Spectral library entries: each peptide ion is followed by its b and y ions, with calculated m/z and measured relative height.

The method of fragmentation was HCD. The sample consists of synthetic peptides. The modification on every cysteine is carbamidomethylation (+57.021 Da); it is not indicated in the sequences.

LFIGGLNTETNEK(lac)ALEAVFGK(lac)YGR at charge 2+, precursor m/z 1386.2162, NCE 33
175.119 [66.9%](y1+) 232.140 [39.3%](y2+) 395.204 [29.3%](y3+) 652.341 [69.2%](y5+) 799.410 [100.0%](y6+) 898.478 [69.6%](y7+) 969.515 [38.4%](y8+) 1098.558 [39.6%](y9+)
1211.642 [63.9%](y10+) 1282.679 [42.6%](y11+) 1482.795 [44.9%](y12+) 1826.928 [36.3%](y15+) 1955.971 [44.9%](y16+)

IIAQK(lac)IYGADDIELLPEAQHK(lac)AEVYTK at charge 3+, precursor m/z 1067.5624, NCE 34
147.113 [35.5%](y1+) 227.175 [60.0%](b2+) 248.160 [28.7%](y2+) 411.224 [33.3%](y3+) 426.271 [34.4%](b4+) 736.873 [46.3%](y12++) 1246.643 [34.3%](y10+) 1472.738 [100.0%](y12+)

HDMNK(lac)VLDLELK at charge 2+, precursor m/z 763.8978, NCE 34
147.113 [50.6%](y1+) 253.093 [100.0%](b2+) 260.197 [72.8%](y2+) 384.134 [13.9%](b3+) 389.239 [17.1%](y3+) 399.184 [17.8%](b6++) 455.726 [5.6%](b7++) 498.177 [17.2%](b4+)
502.324 [41.2%](y4+) 513.240 [5.2%](b8++) 617.350 [22.8%](y5+) 634.303 [1.1%](b10++) 698.293 [51.0%](b5+) 730.435 [28.7%](y6+) 797.361 [55.8%](b6+) 829.503 [20.1%](y7+)
910.445 [28.4%](b7+) 1025.472 [75.8%](b8+) 1029.619 [9.0%](y8+) 1138.556 [26.8%](b9+) 1143.662 [13.7%](y9+) 1267.599 [42.7%](b10+) 1274.702 [24.6%](y10+) 1380.683 [6.6%](b11+)
1389.729 [28.1%](y11+)